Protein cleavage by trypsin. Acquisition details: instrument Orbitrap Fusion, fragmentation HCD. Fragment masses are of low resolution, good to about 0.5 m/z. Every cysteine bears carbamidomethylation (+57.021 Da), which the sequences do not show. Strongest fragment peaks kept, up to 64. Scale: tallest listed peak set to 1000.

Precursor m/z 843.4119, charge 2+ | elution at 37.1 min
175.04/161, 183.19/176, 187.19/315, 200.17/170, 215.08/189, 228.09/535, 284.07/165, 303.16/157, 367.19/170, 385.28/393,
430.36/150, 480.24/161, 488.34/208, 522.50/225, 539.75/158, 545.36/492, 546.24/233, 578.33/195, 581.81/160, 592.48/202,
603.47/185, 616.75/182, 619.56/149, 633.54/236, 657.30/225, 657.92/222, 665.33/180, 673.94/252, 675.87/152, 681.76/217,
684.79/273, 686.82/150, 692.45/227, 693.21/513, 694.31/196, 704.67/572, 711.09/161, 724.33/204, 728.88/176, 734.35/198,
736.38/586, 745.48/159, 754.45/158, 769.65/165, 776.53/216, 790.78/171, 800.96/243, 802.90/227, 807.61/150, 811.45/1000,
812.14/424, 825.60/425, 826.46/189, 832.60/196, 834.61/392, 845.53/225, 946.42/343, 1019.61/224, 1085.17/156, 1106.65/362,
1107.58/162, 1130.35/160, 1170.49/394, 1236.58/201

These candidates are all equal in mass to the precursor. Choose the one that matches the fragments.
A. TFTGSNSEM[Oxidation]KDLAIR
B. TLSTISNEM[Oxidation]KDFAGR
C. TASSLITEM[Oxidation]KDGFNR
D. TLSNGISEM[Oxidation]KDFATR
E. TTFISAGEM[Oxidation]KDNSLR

Best fit: B

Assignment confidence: 0.99
Fragment ions:
m/z 175.04: y1
m/z 187.19: a2
m/z 215.08: b2
m/z 284.07: b3-H2O
m/z 303.16: y3
m/z 385.28: b4-H2O
m/z 488.34: a5
m/z 603.47: b6
m/z 693.21: y6 or y12++
m/z 736.38: y13++
m/z 834.61: p-H2O++
m/z 1170.49: y10
m/z 1236.58: b11